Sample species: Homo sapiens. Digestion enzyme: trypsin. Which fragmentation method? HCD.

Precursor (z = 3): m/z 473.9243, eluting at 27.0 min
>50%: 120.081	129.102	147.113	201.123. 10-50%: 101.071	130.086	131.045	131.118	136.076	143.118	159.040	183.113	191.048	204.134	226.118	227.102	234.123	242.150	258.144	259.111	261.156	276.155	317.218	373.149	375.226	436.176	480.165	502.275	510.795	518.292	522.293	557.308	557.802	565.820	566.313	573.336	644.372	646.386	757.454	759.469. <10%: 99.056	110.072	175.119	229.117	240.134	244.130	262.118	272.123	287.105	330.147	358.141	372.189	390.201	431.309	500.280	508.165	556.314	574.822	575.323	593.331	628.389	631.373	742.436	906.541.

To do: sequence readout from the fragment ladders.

Neutral mass 1418.751 Da (precursor m/z 473.9243, 3+).

Reading from the C-terminal end, the y series starts at water plus a proton (19.018):
y1 147.113: +128.095 = K
y2 261.156: +114.043 = N
y3 390.201: +129.045 = E
y4 518.292: +128.091 = K
y5 646.386: +128.094 = K
y6 759.469: +113.083 = L/I
y7 906.541: +147.072 = F
MH+ exceeds the last y ion by 513.22, corresponding to a stretch of undetermined residues

b ions in order from the N-terminus, measured from a proton (1.007):
b1 159.040: +158.033 = D with the terminal +43.01
b2 272.123: +113.083 = L/I

The complement of y 906.541 lies 242.10 from b 272.123: tentatively N + Q, order unknown

The steps fix (+43.01)-DL[242.10 Da]FLKKENK, where a mass stands for residues that they leave open. I and L are not distinguished.

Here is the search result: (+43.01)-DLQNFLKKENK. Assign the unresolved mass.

The gap of 242.10 is QN, calculated 242.102.
Total: 1418.752 Da calculated, 1418.751 Da from the precursor.

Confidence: 0.99
Annotation: 101.071 is imm. Q | 120.081 is imm. F | 129.102 is y1-H2O | 130.086 is y1-NH3 | 131.045 is a1 | 147.113 is y1 | 159.040 is b1 | 234.123 is NF-CO internal | 240.134 is KE-H2O internal | 242.150 is LQ internal | 244.130 is a2 | 258.144 is KE internal | 261.156 is y2 | 262.118 is NF internal | 272.123 is b2 | 372.189 is a3 | 390.201 is y3 | 500.280 is y4-H2O | 502.275 is y8-NH3^2+ | 510.795 is y8^2+ | 518.292 is y4 | 565.820 is y9-H2O^2+ | 566.313 is y9-NH3^2+ | 574.822 is y9^2+ | 575.323 is y9^2+ isotope | 631.373 is y10^2+ | 646.386 is y5 | 742.436 is y6-NH3 | 759.469 is y6 | 906.541 is y7